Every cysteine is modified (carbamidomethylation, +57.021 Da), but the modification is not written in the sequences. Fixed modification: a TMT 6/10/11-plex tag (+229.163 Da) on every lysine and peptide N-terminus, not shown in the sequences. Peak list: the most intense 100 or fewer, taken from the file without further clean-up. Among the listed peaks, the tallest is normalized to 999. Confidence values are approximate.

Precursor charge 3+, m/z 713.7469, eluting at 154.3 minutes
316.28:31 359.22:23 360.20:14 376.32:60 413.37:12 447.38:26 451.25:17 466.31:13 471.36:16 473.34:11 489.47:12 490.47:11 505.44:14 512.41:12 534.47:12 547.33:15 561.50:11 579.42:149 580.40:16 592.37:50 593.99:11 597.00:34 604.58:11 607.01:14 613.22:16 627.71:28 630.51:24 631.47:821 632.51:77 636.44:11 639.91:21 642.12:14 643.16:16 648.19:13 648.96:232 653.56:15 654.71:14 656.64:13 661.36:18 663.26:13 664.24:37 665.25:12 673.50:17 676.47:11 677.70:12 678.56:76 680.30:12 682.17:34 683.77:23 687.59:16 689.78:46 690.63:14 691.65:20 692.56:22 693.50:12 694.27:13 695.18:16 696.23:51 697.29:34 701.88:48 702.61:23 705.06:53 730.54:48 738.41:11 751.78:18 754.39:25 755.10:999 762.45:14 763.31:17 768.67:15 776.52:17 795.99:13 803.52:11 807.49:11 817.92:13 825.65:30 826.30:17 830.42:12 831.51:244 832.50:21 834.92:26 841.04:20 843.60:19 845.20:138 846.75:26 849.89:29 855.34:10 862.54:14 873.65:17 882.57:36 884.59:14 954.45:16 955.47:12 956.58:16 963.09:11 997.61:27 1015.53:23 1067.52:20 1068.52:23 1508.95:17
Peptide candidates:
1) IQCAEPSPALLVPSAK, near certain
Theoretical neutral mass: 2138.2175 Da
Bonds covered: 9 of 15
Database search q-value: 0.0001
Protein's organism: Homo sapiens
Neutral mass: 2138.219 Da
Order taken from the database: I1-Q2, C3-E5, P6-S7, P8-A9, P13-S14
Peak annotations:
- y1-NH3, 359.22
- y1, 376.32
- y2, 447.38
- b9(2+), 592.37
- y4, 631.47
- y4 M+1, 632.51
- b10-H2O(2+), 639.91
- b10(2+), 648.96
- y5, 730.54
- b12(2+) or y13(2+), 755.10
- y6-H2O, 825.65
- b5, 831.51
- b5 M+1, 832.50
- y14(2+), 834.92
- b15(2+), 882.57
- b7-H2O, 997.61
- b7, 1015.53

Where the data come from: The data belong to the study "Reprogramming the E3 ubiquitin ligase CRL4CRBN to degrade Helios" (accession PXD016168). The specimen is from Homo sapiens. Experimental condition: run type: fraction series; strain: Jurkat; material: cells; health: T-cell acute lymphoblastic leukemia cell line; time: 4 hours; tmt channels: vehicle (DMSO) x3, ALV1 1 µM, ALV2 1 µM; fraction: 14. Protein digestion was performed with trypsin. Precursors were fragmented using CID; instrument: Orbitrap Fusion Lumos. The fragment scans are low resolution (about ±0.5 m/z).